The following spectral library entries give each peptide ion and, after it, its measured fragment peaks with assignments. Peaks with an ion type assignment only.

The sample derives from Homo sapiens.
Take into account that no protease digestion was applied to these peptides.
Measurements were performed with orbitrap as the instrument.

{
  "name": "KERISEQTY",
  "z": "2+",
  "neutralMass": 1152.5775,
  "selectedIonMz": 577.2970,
  "m_z": [1153.582,1025.477,972.517,954.488,944.511,896.453,871.464,854.430,843.463,743.400,726.373,614.360,596.345,568.289,527.331,499.334,393.178,372.205,363.695,283.129,265.118,258.111,182.081,136.076,102.055,101.071,86.097,84.081,84.045],
  "height": [0.71,0.09,0.28,0.36,0.14,0.07,1.00,0.42,0.06,0.42,0.10,0.03,0.03,0.09,0.04,0.02,0.06,0.04,0.03,0.38,0.06,0.02,0.48,0.32,0.06,0.09,0.05,0.31,0.11],
  "label": ["precursor","y8","b8","b8-18","a8","y7","b7","b7-17","a7","b6","b6-17","b5","b5-18","precursor-18^2+","b4","a4","y3-18","b6^2+","b6-17^2+","y2","y2-18","EQ internal","y1","imm Y","imm E","imm Q","imm L/I","imm K-17","imm E-18"]
}
Est. probability: 99%

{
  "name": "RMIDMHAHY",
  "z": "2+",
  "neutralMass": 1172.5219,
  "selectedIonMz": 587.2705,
  "m_z": [855.397,838.363,827.407,784.361,756.363,658.280,647.300,516.263,499.238,496.734,392.686,390.179,319.141,301.131,209.104,182.082,181.109,136.076,112.088,110.072,104.054,88.040,86.097],
  "height": [0.37,0.01,0.23,0.17,0.06,0.01,0.07,0.17,0.01,0.03,0.04,0.03,0.26,0.05,0.08,0.10,0.04,0.22,0.03,1.00,0.02,0.01,0.20],
  "label": ["b7","b7-17","a7","b6","a6","y5","b5","b4","b4-17","b8^2+","b6^2+","y3","y2","y2-18","HA internal","y1","HA-28 internal","imm Y","imm R-17","imm H","imm M","imm D","imm L/I"]
}
Est. probability: 99%

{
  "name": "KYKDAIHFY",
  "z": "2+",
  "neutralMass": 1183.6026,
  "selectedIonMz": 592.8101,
  "m_z": [1184.618,1056.509,1003.539,975.544,893.446,875.436,856.470,839.441,838.459,828.470,765.355,719.411,650.336,466.209,437.216,329.150,322.188,292.167,285.135,275.139,274.155,257.139,244.130,182.082,136.076,120.081,110.072,101.108,86.097,84.081],
  "height": [0.18,0.16,0.09,0.12,0.20,0.07,0.41,0.05,0.03,0.13,0.07,0.07,0.03,0.26,0.05,0.22,0.04,0.09,0.12,0.04,0.04,0.05,0.03,0.17,0.37,0.40,0.33,0.06,0.20,1.00],
  "label": ["precursor","y8","b8","a8","y7","y7-18","b7","b7-17","b7-18","a7","y6","b6","y5","y3","DAIH internal","y2","AIH internal","b2","HF internal","b2-17","b2-18","HF-28 internal","KD internal","y1","imm Y","imm F","imm H","a1","imm L/I","imm K-17"]
}
Est. probability: 99%